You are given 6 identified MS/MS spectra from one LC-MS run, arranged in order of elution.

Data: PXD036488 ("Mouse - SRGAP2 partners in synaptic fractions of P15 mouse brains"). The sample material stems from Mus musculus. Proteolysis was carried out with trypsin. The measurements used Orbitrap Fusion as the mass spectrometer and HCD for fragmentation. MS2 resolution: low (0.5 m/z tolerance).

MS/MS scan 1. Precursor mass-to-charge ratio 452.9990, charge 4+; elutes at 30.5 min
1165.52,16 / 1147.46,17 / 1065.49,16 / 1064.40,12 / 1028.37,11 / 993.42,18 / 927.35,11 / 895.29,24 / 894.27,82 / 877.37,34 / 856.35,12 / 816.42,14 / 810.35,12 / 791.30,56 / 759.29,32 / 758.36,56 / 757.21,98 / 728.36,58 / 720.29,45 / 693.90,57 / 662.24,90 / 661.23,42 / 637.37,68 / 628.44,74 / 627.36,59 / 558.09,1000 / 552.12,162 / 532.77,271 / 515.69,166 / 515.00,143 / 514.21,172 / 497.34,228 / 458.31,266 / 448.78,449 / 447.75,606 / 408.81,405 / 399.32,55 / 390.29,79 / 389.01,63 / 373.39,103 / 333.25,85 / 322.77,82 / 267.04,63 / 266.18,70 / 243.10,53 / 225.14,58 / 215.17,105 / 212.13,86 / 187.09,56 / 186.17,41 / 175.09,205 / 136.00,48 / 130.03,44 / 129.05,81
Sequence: HERIENDVATILSRR (very strong)
Share of listed intensity explained: 71%
Assignments:
175.09  y1
266.18  y4^2
322.77  y5^2
373.39  y6^2
816.42  y7
408.81  y7^2
458.31  y8^2
515.69  y9^2
693.90  y12^2
558.09  y14^3
212.13  b3^2
333.25  b5^2
390.29  b6^2
894.27  b7
447.75  b7^2
993.42  b8
497.34  b8^2
532.77  b9^2
1165.52  b10
514.21  y4-NH3
627.36  y5-NH3
728.36  y6-NH3
628.44  y11-H2O^2
552.12  y14-H2O^3
877.37  b7-NH3
895.29  b7+i

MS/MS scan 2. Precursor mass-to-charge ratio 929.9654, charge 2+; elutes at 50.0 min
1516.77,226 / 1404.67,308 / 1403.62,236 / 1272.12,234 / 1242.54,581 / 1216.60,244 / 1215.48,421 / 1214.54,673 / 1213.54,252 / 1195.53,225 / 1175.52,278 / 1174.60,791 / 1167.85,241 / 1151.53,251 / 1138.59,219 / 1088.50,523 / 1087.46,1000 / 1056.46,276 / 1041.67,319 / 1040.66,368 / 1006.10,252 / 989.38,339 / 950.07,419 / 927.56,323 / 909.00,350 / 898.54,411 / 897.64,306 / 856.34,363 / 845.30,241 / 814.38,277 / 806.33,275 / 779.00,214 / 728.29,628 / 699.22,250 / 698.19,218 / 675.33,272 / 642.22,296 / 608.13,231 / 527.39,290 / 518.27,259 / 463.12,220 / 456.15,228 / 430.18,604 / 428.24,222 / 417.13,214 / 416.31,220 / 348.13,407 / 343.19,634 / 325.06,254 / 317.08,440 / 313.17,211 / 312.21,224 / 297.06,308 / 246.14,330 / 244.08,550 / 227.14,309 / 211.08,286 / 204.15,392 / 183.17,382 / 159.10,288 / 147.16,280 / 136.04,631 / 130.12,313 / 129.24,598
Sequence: ENVLTQSPAIMSASPGEK (strong)
Share of listed intensity explained: 30%
Assignments:
147.16  y1
430.18  y4
675.33  y7
806.33  y8
1087.46  y11
1174.60  y12
1403.62  y14
1516.77  y15
244.08  b2
343.19  b3
456.15  b4
227.14  b2-NH3
325.06  b3-H2O
428.24  a4
1088.50  y11+i
1175.52  y12+i

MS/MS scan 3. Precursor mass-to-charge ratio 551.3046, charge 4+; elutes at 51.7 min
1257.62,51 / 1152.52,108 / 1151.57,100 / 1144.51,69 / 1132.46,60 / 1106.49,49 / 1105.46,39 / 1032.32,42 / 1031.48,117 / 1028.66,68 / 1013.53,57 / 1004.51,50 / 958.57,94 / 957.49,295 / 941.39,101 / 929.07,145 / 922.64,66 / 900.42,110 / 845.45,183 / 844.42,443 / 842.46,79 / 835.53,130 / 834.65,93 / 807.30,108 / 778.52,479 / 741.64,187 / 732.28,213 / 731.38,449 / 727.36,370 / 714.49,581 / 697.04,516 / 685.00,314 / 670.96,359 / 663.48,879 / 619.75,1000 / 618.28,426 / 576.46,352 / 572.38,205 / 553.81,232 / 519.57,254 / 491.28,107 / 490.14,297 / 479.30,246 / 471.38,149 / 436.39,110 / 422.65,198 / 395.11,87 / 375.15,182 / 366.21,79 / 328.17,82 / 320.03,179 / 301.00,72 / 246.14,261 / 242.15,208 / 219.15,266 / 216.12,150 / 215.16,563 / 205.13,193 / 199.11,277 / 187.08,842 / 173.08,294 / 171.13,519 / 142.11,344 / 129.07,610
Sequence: LTMGMLKSPNTAILIKDEAR (very strong)
Share of listed intensity explained: 62%
Assignments:
246.14  y2
375.15  y3
490.14  y4
618.28  y5
731.38  y6
366.21  y6^2
844.42  y7
957.49  y8
479.30  y8^2
1028.66  y9
670.96  y12^2
714.49  y13^2
778.52  y14^2
519.57  y14^3
900.42  y16^2
929.07  y17^2
619.75  y17^3
663.48  y18^3
697.04  y19^3
215.16  b2
328.17  b3-H2O
941.39  b9-H2O
727.36  b14-H2O^2
187.08  a2
422.65  y7^2 or b8-H2O^2
491.28  y4+i
732.28  y6+i
845.45  y7+i
958.57  y8+i

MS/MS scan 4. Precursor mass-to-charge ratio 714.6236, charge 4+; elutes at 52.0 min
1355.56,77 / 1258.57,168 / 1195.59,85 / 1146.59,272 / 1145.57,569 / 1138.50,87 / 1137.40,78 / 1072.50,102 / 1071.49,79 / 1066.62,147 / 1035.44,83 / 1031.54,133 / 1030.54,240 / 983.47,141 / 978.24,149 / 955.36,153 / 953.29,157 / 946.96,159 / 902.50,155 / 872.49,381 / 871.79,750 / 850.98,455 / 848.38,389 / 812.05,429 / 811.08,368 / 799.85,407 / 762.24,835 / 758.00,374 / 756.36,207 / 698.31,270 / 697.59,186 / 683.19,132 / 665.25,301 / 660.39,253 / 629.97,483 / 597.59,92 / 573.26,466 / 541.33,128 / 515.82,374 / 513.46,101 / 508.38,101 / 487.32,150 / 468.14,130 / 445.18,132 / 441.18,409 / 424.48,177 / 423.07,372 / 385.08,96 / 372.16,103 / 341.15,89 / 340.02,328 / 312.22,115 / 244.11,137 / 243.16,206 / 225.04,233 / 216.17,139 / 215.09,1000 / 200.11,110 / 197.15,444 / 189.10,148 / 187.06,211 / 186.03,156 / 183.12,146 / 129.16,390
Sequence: EIDTLNERLAGEGQAIDGAELSKGQLK (very strong)
Share of listed intensity explained: 60%
Assignments:
445.18  y4
573.26  y5
660.39  y6
902.50  y8
487.32  y9^2
1030.54  y10
515.82  y10^2
1145.57  y11
1258.57  y12
629.97  y12^2
665.25  y13^2
758.00  y15^2
850.98  y17^2
762.24  y22^3
871.79  y25^3
129.16  y1-H2O
225.04  b2-H2O
340.02  b3-H2O
441.18  b4-H2O
953.29  b8-H2O
1066.62  b9-H2O
1137.40  b10-H2O
1138.50  b10-NH3
1195.59  b11-NH3
215.09  a2
243.16  b2 or y2-NH3
799.85  b15^2 or y23^3
1031.54  y10+i
1146.59  y11+i

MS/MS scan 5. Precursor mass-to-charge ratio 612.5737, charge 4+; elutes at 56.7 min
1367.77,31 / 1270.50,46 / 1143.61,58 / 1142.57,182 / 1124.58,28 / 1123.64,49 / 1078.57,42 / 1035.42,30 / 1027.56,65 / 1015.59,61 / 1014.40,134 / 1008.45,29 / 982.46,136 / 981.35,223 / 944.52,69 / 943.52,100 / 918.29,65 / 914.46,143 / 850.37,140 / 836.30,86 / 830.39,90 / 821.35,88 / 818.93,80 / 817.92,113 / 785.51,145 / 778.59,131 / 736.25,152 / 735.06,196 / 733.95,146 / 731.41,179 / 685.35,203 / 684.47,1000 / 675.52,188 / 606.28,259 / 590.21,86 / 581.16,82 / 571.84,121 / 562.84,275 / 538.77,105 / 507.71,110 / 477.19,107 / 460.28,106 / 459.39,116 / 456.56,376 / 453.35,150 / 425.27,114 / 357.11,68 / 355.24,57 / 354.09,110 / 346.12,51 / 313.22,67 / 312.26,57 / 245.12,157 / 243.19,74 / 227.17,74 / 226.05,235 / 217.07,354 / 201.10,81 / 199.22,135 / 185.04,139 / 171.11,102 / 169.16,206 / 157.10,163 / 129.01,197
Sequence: IMESFKNMVPQQALVIREGEK (very strong)
Share of listed intensity explained: 53%
Assignments:
731.41  y6
830.39  y7
943.52  y8
1014.40  y9
507.71  y9^2
1142.57  y10
571.84  y10^2
1367.77  y12
684.47  y12^2
456.56  y12^3
733.95  y13^2
735.06  y19^3
245.12  b2
850.37  b7
981.35  b8
129.01  y1-H2O
562.84  y10-H2O^2
675.52  y12-H2O^2
590.21  b5-H2O
217.07  a2
346.12  a3
944.52  y8+i
982.46  b8+i
1015.59  y9+i
1143.61  y10+i

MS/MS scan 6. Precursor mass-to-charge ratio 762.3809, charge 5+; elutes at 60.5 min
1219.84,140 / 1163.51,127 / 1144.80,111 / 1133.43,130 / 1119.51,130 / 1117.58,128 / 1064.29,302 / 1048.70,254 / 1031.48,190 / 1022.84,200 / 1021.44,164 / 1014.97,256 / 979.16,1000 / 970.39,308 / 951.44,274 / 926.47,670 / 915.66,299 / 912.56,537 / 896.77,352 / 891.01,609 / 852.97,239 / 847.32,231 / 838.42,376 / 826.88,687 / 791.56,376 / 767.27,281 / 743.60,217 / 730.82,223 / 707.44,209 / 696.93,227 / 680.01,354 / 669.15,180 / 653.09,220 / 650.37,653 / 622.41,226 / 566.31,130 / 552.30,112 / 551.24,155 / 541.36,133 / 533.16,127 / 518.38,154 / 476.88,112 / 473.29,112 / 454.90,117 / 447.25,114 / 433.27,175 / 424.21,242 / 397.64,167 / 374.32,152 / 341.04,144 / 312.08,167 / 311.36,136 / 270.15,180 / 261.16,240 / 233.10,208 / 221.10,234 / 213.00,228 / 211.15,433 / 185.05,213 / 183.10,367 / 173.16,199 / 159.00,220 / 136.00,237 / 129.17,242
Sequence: GRPLPEPYEASRDLAQAPDMQGGHAVLIASEEQFK (very strong)
Share of listed intensity explained: 46%
Assignments:
551.24  y4
680.01  y5
767.27  y6
838.42  y7
951.44  y8
1064.29  y9
1163.51  y10
979.16  y18^2
653.09  y18^3
424.21  b4
261.16  b5^2
650.37  b6
374.32  b7^2
791.56  b14^2
826.88  b15^2
891.01  b16^2
926.47  b17^2
915.66  b26^3
533.16  y4-H2O or y9^2
1021.44  b9-H2O or y28^3
136.00  Imm-Y